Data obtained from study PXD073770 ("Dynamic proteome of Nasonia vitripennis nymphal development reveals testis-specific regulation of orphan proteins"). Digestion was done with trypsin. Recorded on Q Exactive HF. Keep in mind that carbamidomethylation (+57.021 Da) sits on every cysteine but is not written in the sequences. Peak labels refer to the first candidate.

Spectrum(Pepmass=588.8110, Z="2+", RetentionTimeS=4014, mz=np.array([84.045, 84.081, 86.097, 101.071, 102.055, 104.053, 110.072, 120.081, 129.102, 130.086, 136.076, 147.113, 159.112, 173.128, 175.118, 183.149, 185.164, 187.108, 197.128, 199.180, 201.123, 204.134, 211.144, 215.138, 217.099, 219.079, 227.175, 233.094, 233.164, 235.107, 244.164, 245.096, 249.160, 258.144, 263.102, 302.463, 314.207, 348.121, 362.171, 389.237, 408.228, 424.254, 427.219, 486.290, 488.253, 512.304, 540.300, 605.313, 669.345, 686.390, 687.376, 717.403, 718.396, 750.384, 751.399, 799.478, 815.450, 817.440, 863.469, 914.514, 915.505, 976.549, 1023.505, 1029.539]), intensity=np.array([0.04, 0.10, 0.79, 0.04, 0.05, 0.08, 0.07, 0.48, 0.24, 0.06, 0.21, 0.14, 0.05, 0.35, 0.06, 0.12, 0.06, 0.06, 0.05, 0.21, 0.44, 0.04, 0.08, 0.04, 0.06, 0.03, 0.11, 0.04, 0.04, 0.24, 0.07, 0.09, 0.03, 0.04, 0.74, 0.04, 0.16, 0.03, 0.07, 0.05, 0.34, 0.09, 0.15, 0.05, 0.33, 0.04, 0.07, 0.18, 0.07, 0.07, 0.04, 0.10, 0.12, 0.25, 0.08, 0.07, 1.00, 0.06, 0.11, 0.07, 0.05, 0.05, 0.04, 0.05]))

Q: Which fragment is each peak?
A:
147.113,y1 +K
389.237,y3 +IE
605.313,y5 +TD
718.396,y6 +I
815.450,y7 +P
408.228,y7 2+
914.514,y8 +V
1029.539,y9 +D
263.102,b2 +FD
362.171,b3 +V
129.102,y1-H2O
130.086,y1-NH3
258.144,y2-H2O
235.107,a2
183.149,internal PI-CO
197.128,internal VP
211.144,internal PI
215.138,internal IT
427.219,internal PITD
540.300,internal PITDI
669.345,internal PITDIE
84.045,immonium E-H2O
84.081,immonium K-NH3
86.097,immonium L/I
102.055,immonium E
120.081,immonium F

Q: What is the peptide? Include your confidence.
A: FDVPITDIEK
Confidence: 99%
Probable co-eluting peptide: SIIIYVPM(ox)PK/2 at m/z 588.84, with b2 201.123, y2 244.164, b3 314.207, y4 488.253, y6 750.384, y7 863.469, y8 976.549